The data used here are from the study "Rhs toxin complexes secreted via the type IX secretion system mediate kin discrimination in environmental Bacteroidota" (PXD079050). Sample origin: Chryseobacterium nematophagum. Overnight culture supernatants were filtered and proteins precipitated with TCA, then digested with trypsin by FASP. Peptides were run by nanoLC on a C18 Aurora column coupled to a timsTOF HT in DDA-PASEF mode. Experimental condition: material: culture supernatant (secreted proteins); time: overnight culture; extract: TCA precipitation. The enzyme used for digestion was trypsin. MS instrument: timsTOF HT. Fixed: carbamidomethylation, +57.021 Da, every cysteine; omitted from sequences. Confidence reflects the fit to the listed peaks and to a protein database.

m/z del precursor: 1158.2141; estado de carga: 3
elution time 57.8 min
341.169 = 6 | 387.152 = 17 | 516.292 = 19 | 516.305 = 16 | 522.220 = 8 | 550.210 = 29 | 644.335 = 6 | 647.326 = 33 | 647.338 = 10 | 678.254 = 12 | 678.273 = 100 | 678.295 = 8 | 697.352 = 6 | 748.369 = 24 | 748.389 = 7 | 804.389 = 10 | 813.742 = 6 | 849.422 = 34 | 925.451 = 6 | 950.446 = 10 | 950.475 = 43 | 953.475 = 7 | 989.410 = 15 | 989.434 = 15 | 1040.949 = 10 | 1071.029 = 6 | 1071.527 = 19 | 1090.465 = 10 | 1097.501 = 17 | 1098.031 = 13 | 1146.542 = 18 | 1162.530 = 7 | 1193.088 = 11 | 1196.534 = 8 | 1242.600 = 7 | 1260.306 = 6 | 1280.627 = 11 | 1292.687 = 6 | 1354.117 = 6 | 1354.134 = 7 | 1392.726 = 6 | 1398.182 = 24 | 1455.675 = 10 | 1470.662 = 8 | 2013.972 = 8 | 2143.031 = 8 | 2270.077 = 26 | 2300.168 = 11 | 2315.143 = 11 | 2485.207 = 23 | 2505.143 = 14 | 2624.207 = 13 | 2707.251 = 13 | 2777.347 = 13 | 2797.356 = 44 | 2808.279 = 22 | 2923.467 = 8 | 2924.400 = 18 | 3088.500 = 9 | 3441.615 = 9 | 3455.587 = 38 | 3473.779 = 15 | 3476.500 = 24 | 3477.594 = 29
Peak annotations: y4+ = 516.292, y5+ +M = 647.326, y6+ +T = 748.369, y7+ +T = 849.422, y8+ +T = 950.475, y12+ = 1392.726, y16++ = 925.451, y18++ +QY = 1071.029, y19+ +E = 2270.077, y21++ +TI = 1242.600, y24++ +PDV = 1398.182, y25+ +Q = 2923.467, b4+ = 387.152, b5+ +Y = 550.210, b6+ +Q = 678.273, b9+ +PDV = 989.410, b10+ +T = 1090.465, b23+ = 2624.207, y24-H2O+ = 2777.347, b22-H2O+ = 2505.143, b24-H2O+ = 2707.251, b25-H2O+ = 2808.279, a5+ = 522.220
Proposed peptides: {"DAEAYQPDVTIEQYNQSQIESLTTTMLNNR": "weak, 45%", "DAEAYQPDVTIEQYNQSQIESITTTMLNNR": "weak, 45%"}
These differ only by I and L, which have the same mass.
Observed mass: 3471.620 Da